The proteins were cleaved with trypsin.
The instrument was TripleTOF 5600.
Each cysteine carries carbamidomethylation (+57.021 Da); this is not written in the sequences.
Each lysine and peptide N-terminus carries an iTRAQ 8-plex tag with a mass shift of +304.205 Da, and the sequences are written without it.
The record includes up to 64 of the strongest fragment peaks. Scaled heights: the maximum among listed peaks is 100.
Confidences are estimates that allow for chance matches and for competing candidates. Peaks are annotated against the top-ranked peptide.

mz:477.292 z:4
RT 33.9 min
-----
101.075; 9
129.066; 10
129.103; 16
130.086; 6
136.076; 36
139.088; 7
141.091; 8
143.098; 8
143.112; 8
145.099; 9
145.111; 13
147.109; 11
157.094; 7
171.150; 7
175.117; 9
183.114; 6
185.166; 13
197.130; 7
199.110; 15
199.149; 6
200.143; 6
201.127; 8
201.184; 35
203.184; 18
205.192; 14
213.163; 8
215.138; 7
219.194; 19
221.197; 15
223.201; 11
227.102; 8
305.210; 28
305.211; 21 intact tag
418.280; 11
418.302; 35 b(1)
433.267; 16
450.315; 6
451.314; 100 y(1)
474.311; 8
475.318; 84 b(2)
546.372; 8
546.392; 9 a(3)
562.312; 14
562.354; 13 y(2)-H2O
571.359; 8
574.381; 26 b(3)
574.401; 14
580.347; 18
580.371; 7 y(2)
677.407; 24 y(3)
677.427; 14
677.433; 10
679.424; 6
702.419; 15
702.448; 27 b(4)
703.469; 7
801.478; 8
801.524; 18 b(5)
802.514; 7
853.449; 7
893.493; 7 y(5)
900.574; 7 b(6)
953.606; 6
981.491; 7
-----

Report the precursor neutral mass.
With 1.00728 as the proton mass, (m/z − 1.00728) × 4 = 1905.139 Da.

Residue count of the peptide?
12 amino acid residues.

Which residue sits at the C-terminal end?
Lysine [K].

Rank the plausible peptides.
LGVQVVITDPEK
ID confidence: confident
Could also be: none